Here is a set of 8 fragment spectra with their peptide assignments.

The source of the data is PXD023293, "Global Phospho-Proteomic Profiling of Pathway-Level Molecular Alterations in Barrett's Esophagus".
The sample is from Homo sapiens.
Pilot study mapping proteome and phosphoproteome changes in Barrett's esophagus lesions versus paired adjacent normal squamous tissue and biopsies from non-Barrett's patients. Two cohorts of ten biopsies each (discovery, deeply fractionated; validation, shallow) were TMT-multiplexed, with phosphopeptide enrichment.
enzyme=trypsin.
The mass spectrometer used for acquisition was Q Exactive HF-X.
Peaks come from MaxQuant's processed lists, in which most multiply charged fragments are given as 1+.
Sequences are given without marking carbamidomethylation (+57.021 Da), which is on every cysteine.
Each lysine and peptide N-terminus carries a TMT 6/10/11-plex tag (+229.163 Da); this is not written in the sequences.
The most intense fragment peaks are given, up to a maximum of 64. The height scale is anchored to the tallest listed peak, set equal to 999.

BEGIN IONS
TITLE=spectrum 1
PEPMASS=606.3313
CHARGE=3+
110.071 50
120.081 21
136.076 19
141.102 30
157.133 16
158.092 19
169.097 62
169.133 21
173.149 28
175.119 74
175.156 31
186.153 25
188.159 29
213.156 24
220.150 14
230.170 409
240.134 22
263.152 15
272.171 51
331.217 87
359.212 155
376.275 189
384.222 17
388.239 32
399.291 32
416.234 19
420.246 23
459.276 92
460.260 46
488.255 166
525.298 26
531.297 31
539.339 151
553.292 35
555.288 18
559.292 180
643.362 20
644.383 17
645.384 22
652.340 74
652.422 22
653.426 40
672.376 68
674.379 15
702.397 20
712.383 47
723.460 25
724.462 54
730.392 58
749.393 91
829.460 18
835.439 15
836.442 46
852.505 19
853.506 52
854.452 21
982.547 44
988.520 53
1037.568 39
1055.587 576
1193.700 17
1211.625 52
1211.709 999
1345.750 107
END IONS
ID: SAAPSSVPAAPPGPEPR, probability 0.90
PTMs: only the fixed ones
Chemical formula: C77[13C]4H130N21[15N]O25
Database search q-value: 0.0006
Protein: Protein FAM110C (FAM110C, Q1W6H9)
Precursor neutral mass: 1815.972 Da
Residues the ladder does not order: S1-A2, P4-S5, P8-A10, G13-E15
Fragment annotation:
- 158.092: y1-NH3
- 175.119: y1
- 230.170: whole tag
- 272.171: y2
- 388.239: b2
- 459.276: b3
- 555.288: y5
- 643.362: b5
- 652.340: y6
- 702.397: a6
- 712.383: b6-H2O
- 730.392: b6
- 749.393: y7
- 829.460: b7
- 988.520: y10

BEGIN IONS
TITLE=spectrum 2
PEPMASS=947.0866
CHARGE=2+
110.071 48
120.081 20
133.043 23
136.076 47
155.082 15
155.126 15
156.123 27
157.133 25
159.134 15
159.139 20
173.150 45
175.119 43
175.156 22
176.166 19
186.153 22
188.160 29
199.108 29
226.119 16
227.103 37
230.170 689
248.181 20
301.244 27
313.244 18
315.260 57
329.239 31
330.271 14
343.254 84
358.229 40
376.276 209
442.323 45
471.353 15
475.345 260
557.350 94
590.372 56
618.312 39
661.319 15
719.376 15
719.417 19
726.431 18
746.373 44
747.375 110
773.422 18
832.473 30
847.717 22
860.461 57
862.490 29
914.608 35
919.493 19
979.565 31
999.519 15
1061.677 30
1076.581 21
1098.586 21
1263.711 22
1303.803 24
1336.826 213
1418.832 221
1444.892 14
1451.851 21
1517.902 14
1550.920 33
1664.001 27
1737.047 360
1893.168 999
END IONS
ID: LVDKFLEDVK, probability 0.99
PTMs: only the fixed ones
Chemical formula: C80[13C]12H152N15[15N]3O23
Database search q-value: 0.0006
Protein: Alpha-1-antitrypsin (SERPINA1, P01009)
Precursor neutral mass: 1892.159 Da
Residues the ladder does not order: none
Fragment annotation:
- 120.081: immonium F
- 230.170: whole tag
- 315.260: a1
- 343.254: b1
- 376.276: y1
- 442.323: b2
- 475.345: y2
- 557.350: b3
- 590.372: y3
- 719.417: y4
- 726.431: y8++
- 914.608: b4
- 979.565: y6
- 1061.677: b5
- 1303.803: b7
- 1336.826: y7
- 1418.832: b8
- 1451.851: y8
- 1517.902: b9
- 1550.920: y9
- 1893.168: p

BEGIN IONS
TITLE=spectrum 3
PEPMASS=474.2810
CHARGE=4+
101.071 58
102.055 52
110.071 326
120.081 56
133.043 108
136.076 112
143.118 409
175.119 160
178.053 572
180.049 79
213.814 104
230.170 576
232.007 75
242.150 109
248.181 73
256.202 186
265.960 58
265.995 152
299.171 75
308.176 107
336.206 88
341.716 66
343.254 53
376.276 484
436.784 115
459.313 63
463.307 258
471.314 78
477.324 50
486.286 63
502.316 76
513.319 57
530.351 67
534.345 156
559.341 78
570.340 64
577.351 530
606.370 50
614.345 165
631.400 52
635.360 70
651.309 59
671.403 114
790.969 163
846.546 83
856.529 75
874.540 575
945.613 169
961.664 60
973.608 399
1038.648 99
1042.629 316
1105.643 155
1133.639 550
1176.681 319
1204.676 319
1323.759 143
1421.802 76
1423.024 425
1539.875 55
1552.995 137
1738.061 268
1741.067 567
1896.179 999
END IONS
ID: TGEKVCALGGSK, probability 0.99
PTMs: only the fixed ones
Chemical formula: C73[13C]12H147N18[15N]3O24S
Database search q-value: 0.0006
Protein: WD repeat-containing protein 1 (WDR1, O75083)
Precursor neutral mass: 1893.095 Da
Residues the ladder does not order: T1-K4
Fragment annotation:
- 102.055: immonium E
- 133.043: immonium C(cam)
- 230.170: whole tag
- 242.150: internal-ALG
- 299.171: internal-ALGG
- 376.276: y1
- 463.307: y2
- 502.316: y3-H2O
- 559.341: y4-H2O
- 577.351: y4
- 846.546: a4
- 856.529: b4-H2O
- 874.540: b4
- 945.613: a5
- 973.608: b5
- 1105.643: a6
- 1133.639: b6
- 1176.681: a7
- 1204.676: b7

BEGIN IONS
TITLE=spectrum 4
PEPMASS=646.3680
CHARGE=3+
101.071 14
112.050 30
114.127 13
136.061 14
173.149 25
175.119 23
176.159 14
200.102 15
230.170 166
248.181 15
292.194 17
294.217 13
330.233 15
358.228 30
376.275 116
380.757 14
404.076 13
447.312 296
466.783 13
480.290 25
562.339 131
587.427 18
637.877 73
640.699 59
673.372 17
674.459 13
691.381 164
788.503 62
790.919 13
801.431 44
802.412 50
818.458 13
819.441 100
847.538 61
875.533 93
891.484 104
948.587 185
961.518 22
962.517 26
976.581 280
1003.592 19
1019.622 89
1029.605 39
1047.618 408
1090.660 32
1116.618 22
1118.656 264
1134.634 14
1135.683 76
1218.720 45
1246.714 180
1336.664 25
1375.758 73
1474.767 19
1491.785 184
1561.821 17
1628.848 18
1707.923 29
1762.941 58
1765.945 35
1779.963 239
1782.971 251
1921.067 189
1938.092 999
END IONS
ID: KSNSTAAQEDAK, probability 0.99
PTMs: only the fixed ones
Chemical formula: C73[13C]12H144N19[15N]3O28
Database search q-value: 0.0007
Protein: Zinc finger protein 185 (ZNF185, O15231)
Precursor neutral mass: 1936.082 Da
Residues the ladder does not order: none
Fragment annotation:
- 101.071: immonium Q
- 200.102: internal-AQ
- 230.170: whole tag
- 294.217: b1++
- 376.275: y1
- 447.312: y2
- 562.339: y3
- 587.427: b1
- 673.372: y4-H2O
- 674.459: b2
- 691.381: y4
- 788.503: b3
- 801.431: y5-H2O
- 802.412: y5-NH3
- 819.441: y5
- 847.538: a4
- 875.533: b4
- 948.587: a5
- 961.518: y7
- 962.517: y7 M+1
- 976.581: b5
- 1019.622: a6
- 1029.605: b6-H2O
- 1047.618: b6
- 1090.660: a7
- 1118.656: b7
- 1218.720: a8
- 1246.714: b8
- 1375.758: b9
- 1561.821: b11

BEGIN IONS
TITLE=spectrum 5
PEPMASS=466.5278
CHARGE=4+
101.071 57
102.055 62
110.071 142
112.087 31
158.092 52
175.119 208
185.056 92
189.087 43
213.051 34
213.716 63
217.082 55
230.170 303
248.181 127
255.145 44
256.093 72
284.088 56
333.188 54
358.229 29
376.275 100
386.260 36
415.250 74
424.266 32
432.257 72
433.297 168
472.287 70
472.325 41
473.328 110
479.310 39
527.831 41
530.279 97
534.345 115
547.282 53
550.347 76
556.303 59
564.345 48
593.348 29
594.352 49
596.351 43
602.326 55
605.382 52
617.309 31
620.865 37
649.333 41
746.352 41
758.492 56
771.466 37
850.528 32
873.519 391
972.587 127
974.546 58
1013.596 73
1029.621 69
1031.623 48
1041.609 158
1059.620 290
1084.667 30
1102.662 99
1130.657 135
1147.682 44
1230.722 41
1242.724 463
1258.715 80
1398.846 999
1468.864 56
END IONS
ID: GGGKDVSAQATGK, probability 0.99
PTMs: only the fixed ones
Chemical formula: C71[13C]12H142N19[15N]3O25
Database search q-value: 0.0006
Protein: Alanine--tRNA ligase, cytoplasmic (AARS1, P49588)
Precursor neutral mass: 1862.082 Da
Residues the ladder does not order: G1-K4
Fragment annotation:
- 101.071: immonium Q
- 230.170: whole tag
- 376.275: y1
- 433.297: y2
- 534.345: y3
- 605.382: y4
- 758.492: b4
- 873.519: b5
- 972.587: b6
- 1031.623: a7
- 1041.609: b7-H2O
- 1059.620: b7
- 1102.662: a8
- 1130.657: b8
- 1230.722: a9
- 1258.715: b9

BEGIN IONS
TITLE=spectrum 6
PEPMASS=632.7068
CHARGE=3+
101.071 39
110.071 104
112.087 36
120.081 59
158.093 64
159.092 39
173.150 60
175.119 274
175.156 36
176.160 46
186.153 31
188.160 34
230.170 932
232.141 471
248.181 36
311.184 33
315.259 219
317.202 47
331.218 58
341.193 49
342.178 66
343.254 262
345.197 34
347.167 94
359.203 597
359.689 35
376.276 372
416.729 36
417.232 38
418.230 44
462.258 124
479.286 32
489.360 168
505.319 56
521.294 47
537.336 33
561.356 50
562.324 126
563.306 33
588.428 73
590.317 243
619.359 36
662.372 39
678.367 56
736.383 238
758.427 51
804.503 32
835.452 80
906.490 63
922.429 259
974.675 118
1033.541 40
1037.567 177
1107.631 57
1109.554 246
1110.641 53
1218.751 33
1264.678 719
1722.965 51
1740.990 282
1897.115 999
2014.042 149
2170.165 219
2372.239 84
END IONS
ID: SVFDEDLQKK, probability 0.90
PTMs: only the fixed ones
Chemical formula: C77[13C]12H145N16[15N]3O25
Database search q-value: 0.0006
Protein: Protein phosphatase 1 regulatory subunit 21 (PPP1R21, Q6ZMI0)
Precursor neutral mass: 1895.099 Da
Residues the ladder does not order: V2-D4, E5-D6, L7-K9
Fragment annotation:
- 101.071: immonium Q
- 120.081: immonium F
- 230.170: whole tag
- 317.202: b1
- 376.276: y1
- 678.367: b4
- 922.429: b6
- 974.675: y4
- 1218.751: y6

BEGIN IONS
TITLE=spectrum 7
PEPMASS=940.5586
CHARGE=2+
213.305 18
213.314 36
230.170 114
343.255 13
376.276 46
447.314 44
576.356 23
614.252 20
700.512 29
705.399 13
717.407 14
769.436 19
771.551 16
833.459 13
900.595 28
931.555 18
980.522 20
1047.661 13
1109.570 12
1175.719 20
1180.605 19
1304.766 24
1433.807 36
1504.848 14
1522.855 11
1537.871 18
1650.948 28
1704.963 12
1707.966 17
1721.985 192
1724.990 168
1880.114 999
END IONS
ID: LKAEFQEEAK, probability 0.99
PTMs: only the fixed ones
Chemical formula: C77[13C]12H145N16[15N]3O24
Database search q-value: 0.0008
Protein: Desmoplakin (DSP, P15924)
Precursor neutral mass: 1879.103 Da
Residues the ladder does not order: none
Fragment annotation:
- 230.170: whole tag
- 343.255: b1
- 376.276: y1
- 447.314: y2
- 576.356: y3
- 700.512: b2
- 705.399: y4
- 717.407: b8++
- 769.436: y9++
- 771.551: b3
- 833.459: y5
- 900.595: b4
- 931.555: p-H2O++
- 980.522: y6
- 1047.661: b5
- 1109.570: y7
- 1175.719: b6
- 1180.605: y8
- 1304.766: b7
- 1433.807: b8
- 1504.848: b9
- 1537.871: y9
- 1880.114: p

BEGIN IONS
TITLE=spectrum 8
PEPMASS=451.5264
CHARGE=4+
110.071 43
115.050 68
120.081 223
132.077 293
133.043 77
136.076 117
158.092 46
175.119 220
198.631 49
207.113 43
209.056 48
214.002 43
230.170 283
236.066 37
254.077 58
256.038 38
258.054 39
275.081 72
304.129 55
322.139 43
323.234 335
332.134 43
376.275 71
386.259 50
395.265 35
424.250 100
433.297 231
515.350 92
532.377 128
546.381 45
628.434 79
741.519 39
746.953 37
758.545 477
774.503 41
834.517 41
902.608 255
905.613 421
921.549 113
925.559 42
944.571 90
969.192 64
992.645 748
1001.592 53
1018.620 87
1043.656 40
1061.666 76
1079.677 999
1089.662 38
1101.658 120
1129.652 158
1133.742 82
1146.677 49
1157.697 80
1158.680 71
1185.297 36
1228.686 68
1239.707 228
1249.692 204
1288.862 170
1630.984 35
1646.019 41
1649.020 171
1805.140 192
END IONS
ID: GHYKGQQIGK, probability 0.90
PTMs: only the fixed ones
Chemical formula: C73[13C]12H138N19[15N]3O20
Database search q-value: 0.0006
Precursor neutral mass: 1802.076 Da
Residues the ladder does not order: G1-H2, Y3-K4
Fragment annotation:
- 110.071: immonium H
- 136.076: immonium Y
- 230.170: whole tag
- 376.275: y1
- 424.250: b2
- 433.297: y2
- 546.381: y3
- 944.571: b4
- 1001.592: b5
- 1101.658: a6
- 1129.652: b6
- 1239.707: b7-H2O